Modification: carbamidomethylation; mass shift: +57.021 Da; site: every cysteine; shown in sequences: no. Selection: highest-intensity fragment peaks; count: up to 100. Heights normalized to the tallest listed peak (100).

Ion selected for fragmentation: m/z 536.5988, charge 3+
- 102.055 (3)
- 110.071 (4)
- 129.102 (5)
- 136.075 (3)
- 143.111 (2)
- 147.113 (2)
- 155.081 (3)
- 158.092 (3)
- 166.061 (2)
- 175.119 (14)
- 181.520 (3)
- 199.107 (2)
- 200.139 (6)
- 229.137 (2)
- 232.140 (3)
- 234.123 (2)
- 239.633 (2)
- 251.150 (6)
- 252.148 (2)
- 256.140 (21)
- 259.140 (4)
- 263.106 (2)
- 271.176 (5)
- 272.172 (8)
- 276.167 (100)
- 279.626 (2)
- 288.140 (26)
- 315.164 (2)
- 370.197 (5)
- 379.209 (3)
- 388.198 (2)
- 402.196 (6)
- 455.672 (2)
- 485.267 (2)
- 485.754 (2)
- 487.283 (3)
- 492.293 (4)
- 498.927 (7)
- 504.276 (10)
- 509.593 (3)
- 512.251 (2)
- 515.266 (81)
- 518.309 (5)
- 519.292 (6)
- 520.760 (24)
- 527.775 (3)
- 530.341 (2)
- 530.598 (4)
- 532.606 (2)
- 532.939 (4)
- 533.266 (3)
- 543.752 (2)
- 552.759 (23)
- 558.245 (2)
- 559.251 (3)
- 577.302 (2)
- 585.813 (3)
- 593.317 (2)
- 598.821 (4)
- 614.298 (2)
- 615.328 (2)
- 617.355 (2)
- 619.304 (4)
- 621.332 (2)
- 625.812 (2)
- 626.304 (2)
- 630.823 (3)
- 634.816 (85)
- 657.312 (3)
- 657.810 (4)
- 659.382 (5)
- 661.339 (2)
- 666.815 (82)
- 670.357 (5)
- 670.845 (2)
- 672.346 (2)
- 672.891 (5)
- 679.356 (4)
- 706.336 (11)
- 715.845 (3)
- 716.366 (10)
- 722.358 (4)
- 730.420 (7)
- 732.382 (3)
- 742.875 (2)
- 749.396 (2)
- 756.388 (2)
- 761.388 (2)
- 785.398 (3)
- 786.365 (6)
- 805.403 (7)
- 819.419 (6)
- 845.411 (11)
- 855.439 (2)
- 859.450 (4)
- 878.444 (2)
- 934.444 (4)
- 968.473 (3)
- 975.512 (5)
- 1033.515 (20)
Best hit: RRM(+15.99)DVEVSDIDTR, probability 0.99
PTMs: oxidation on M3
Molecular formula: C63H110N22O25S
Monoisotopic mass: 1606.7733 Da
Explained intensity: 52%
Source protein: Microtubule-binding protein (TGME49_249990, A0A125YQ73)
Protein positions: 283-295
Species: Toxoplasma gondii
Precursor neutral mass: 1606.775 Da
Residues whose order the peaks leave open: R1-D4, I10-D11
Matched peaks: y1 (175.119), y2 (276.167), y4 (504.276), y5 (619.304), y6 (706.336), y7 (805.403), y8 (934.444), y9 (1033.515), b4^2+ (288.140), b6^2+ (402.196), b9^2+ (552.759), b11^2+ (666.815), y1-17 (158.092), y2-17 (259.140), b4-17 (558.245), b4-17^2+ (279.626), b5-17 (657.312), b9-18^2+ (543.752), b11-18^2+ (657.810), precursor-64^3+ (515.266), precursor-18^3+ (530.598), imm(E) (102.055)
Probably co-isolated: LHQLEQEAEQVRK, charge 3, m/z 536.62; its peaks: y1 (147.113), b2 (251.150), b3 (379.209), b4 (492.293), y4 (530.341), b5 (621.332), y5 (659.382), y6 (730.420), b6 (749.396)

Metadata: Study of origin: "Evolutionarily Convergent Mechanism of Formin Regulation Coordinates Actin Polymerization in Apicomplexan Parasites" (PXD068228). The material is from Toxoplasma gondii ME49. Protein cleavage by trypsin. For these measurements the instrument was Orbitrap Eclipse.